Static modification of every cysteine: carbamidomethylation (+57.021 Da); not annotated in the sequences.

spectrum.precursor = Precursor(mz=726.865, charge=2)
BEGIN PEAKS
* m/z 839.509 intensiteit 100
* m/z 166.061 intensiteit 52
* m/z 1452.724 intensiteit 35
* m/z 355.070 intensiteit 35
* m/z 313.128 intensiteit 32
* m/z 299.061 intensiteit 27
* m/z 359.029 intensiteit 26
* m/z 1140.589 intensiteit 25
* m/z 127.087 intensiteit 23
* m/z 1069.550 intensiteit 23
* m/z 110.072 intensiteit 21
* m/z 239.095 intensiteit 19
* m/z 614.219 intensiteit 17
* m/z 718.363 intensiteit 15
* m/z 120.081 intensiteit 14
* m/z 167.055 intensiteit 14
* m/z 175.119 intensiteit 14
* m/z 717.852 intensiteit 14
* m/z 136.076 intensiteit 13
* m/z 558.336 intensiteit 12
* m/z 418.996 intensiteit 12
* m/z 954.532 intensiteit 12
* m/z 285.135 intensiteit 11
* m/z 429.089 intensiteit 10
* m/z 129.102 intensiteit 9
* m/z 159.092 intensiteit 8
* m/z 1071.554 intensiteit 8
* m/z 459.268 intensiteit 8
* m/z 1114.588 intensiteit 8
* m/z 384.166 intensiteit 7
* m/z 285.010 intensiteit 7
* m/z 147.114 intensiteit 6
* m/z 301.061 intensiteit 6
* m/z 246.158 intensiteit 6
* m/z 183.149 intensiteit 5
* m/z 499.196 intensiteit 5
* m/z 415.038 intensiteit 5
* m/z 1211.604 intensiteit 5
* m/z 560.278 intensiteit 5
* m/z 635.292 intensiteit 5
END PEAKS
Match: [Formyl]-HFADDPAIVGGVAR
Reliability: 90%
Runners-up: none in contention
Mods: formylation on the N-terminus
Calculated monoisotopic mass: 1451.7157 Da
Backbone bonds with an ion: 9 of 13
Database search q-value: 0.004
Protein's organism: Pseudomonas aeruginosa
Precursor neutral mass: 1451.715 Da
Peak assignments: 175.119 [y1 +R], 246.158 [y2 +A], 459.268 [y5 +GGV], 558.336 [y6 +V], 839.509 [y9 +PAI], 954.532 [y10 +D], 1069.550 [y11 +D], 1140.589 [y12 +A], 166.061 [b1 +[Formyl]-H], 313.128 [b2 +F], 384.166 [b3 +A], 499.196 [b4 +D], 614.219 [b5 +D], 285.135 [a2], 717.852 [prec-H2O++], 718.363 [prec-NH3++], 1452.724 [prec], 110.072 [H immonium], 120.081 [F immonium]

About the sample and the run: The sample was sourced from Pseudomonas aeruginosa BWHPSA046. Sample conditions: strain: PAO1; material: total cell lysate; extract: streptavidin enrichment of desthiobiotin-clicked proteins. Proteolytic enzyme: trypsin. The instrument in this experiment was Q Exactive Plus. Peaks come from MaxQuant's processed lists, in which most multiply charged fragments are given as 1+.